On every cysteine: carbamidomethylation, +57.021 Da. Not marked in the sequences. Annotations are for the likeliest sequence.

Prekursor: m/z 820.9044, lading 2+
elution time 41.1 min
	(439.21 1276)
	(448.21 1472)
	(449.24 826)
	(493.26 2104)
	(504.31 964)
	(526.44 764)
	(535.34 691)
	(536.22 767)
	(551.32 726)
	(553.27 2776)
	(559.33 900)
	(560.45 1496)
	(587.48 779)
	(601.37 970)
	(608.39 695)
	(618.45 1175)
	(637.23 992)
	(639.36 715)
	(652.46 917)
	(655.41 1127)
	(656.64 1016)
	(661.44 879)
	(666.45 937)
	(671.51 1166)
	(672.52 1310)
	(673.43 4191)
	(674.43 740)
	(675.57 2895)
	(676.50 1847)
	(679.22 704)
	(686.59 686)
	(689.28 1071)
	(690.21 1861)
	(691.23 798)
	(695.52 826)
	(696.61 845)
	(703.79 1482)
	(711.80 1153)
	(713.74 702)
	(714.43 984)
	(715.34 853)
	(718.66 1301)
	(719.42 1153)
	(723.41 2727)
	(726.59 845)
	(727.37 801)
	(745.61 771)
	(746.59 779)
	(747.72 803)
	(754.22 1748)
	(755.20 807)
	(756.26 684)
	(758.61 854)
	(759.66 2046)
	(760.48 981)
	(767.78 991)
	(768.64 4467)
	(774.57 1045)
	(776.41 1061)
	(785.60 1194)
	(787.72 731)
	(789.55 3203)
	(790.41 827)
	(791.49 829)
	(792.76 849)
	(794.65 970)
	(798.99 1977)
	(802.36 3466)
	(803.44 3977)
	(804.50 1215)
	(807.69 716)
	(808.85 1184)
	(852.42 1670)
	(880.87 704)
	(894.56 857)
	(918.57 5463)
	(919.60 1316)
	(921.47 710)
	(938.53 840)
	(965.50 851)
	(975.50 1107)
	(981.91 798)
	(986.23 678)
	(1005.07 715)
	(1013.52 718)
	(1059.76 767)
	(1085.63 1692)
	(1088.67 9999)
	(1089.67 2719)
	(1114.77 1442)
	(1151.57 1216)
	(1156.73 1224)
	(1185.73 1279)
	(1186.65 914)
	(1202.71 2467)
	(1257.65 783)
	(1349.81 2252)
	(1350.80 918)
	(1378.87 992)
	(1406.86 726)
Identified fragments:
m/z 439.21: y4
m/z 535.34: y5-18
m/z 536.22: y5-17
m/z 553.27: y5
m/z 666.45: y6
m/z 723.41: y7
m/z 768.64: b14^2
m/z 789.55: b7
m/z 790.41: b7 13C
m/z 852.42: y8
m/z 918.57: b8
m/z 919.60: b8 13C
m/z 965.50: y9
m/z 975.50: b9
m/z 1088.67: b10
m/z 1089.67: b10 13C
m/z 1151.57: y11
m/z 1185.73: b11-17
m/z 1186.65: b11-17 13C
m/z 1202.71: b11
m/z 1349.81: b12
m/z 1350.80: b12 13C
m/z 1406.86: b13
Suggested sequence: VYVKGELEGINFGES, probability 99%
Chemical formula: C74H113N17O25
Calculated monoisotopic mass: 1639.8094 Da
Explained intensity: 36%
Bond coverage: 10 of 14
Source protein: 2,3,4,5-tetrahydropyridine-2,6-dicarboxylate N-acetyltransferase (dapH, O34981)
Protein positions: 24-38
Protein's organism: Bacillus subtilis
Observed mass: 1639.794 Da

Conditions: The specimen is from Bacillus subtilis subsp. subtilis str. 168. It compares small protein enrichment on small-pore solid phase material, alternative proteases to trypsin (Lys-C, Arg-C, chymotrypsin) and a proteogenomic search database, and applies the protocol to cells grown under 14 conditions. Sample conditions: strain: 168 trp+; material: cells (intracellular proteins); extract: Arg-C digest; method: LTQ Orbitrap Elite, CID. The sample was digested using trypsin. The peptide ions were fragmented by CID. Fragment masses are of low resolution, good to about 0.5 m/z.